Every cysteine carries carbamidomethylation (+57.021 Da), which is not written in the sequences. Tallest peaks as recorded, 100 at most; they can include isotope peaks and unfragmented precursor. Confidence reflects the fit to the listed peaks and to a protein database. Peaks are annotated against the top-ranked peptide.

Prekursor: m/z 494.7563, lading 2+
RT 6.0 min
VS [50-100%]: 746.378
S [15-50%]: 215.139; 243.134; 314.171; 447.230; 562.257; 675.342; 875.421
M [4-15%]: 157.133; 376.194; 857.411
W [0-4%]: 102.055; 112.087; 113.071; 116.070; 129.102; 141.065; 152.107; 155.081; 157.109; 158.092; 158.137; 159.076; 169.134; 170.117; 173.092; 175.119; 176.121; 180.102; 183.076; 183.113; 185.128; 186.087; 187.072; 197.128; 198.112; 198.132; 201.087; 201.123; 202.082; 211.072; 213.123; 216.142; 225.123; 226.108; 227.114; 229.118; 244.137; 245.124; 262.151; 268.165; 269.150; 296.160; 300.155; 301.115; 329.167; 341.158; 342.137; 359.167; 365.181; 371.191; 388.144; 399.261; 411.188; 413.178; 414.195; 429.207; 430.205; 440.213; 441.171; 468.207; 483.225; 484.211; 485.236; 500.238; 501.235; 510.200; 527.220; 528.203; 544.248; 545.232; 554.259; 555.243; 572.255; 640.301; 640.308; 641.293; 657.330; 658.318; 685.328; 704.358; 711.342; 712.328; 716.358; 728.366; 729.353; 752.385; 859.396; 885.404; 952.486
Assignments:
- y1, 175.119
- y2, 262.151
- y3, 376.194
- y4, 447.230
- y5, 562.257
- y6, 675.342
- y7, 746.378
- y8, 875.421
- b2, 243.134
- b3, 314.171
- y1-H2O, 157.109
- y1-NH3, 158.092
- y2-NH3, 245.124
- y3-NH3, 359.167
- y4-NH3, 430.205
- y5-H2O, 544.248
- y5-NH3, 545.232
- y6-H2O, 657.330
- y6-NH3, 658.318
- y6-H2O++, 329.167
- y7-H2O, 728.366
- y7-NH3, 729.353
- y7-NH3++, 365.181
- y8-H2O, 857.411
- y8-H2O++, 429.207
- b2-H2O, 225.123
- b3-H2O, 296.160
- a2, 215.139
- AL-CO internal, 157.133
- DA-CO internal, 159.076
- EA-CO internal, 173.092
- EA-H2O internal, 183.076
- AL internal, 185.128
- AN internal, 186.087
- DA internal, 187.072
- EA internal, 201.087
- LD-CO internal, 201.123
- NS internal, 202.082
- LD internal, 229.118
- ALD internal, 300.155
- DAN internal, 301.115
- ALDA internal, 371.191
- DANS internal, 388.144
- LDAN internal, 414.195
- immonium E, 102.055
- immonium R-NH3, 112.087
- AL-CO internal 13C, 158.137
- y1 13C, 176.121
- a2 13C, 216.142
- b2 13C, 244.137
Likeliest peptide: LEALDANSR
Certainty: 99%
Also possible: n/a
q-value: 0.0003 | Stretches of unproven order: none

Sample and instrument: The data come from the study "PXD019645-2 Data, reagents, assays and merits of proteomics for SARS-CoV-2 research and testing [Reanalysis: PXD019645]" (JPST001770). Enzyme used for proteolysis: trypsin. Data were collected on Orbitrap Fusion Lumos.